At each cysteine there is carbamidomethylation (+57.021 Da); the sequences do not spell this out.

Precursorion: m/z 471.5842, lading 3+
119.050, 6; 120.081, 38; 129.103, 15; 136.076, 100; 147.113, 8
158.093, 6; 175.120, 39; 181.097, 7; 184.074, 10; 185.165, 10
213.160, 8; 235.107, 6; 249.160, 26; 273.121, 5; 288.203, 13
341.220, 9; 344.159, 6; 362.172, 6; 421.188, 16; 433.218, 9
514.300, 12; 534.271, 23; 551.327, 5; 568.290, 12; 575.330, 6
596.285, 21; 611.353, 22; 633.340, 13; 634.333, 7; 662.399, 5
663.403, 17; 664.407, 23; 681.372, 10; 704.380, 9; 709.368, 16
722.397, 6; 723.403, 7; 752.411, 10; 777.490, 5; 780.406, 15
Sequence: REFYLAVLMDR (prob. 99%)
Modified residues: none
Precursor mass error: +1.8 ppm
Bonds covered: 7 of 10
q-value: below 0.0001
Observed mass: 1411.731 Da
Explained peaks: 120.08 -> imm. F, 136.08 -> imm. Y, 158.09 -> y1-NH3, 175.12 -> y1, 185.17 -> internal VL-CO, 213.16 -> internal VL, 273.12 -> y2-NH3, 421.19 -> y3, 433.22 -> b3, 534.27 -> y4, 568.29 -> a4, 596.29 -> b4, 633.34 -> y5, 681.37 -> a5, 704.38 -> y6, 709.37 -> b5, 752.41 -> a6, 780.41 -> b6

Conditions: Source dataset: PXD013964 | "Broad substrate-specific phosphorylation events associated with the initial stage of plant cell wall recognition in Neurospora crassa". The sample analysed here came from Neurospora crassa. Experimental condition: strain: FGSC 2489; genotype: wild type; medium: Vogel's salts, pre-grown on 2% sucrose; treatment: D-xylose; dose: 2 mM; time: 2 minute. The sample was digested using trypsin. The instrument was Q Exactive.